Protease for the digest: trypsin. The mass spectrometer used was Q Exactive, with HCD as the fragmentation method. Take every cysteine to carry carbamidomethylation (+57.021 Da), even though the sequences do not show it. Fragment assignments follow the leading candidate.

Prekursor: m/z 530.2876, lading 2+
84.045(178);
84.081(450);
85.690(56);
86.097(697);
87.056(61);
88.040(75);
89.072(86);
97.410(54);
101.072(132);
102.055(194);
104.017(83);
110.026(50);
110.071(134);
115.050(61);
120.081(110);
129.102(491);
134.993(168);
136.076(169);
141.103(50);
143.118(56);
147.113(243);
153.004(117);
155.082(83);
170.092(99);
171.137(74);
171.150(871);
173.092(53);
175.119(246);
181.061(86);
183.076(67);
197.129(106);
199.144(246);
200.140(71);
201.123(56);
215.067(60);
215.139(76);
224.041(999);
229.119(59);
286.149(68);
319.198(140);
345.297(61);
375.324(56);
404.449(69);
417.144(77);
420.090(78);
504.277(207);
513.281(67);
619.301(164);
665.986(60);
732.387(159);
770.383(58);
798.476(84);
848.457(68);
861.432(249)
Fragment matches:
y1 +K 147.113
y3 +TA 319.198
y5 +GQ 504.277
y6 +D 619.301
y7 +I 732.387
y8 +E 861.432
b2 +VV 199.144
y1-H2O 129.102
y2-H2O 200.140
y2-NH3 201.123
a2 171.150
imm. E-H2O 84.045
imm. K-NH3 84.081
imm. L/I 86.097
imm. D 88.040
imm. Q 101.072
imm. E 102.055
Peptide candidates:
- VVEIDGQTAK | 0.99
Modified residues: none | Elemental formula: C45H78N12O17 | Explained intensity: 54% | Cleavages seen: 6 of 9 | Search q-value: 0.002 | Precursor neutral mass: 1058.561 Da | Order not shown by the fragments: G6-Q7, T8-A9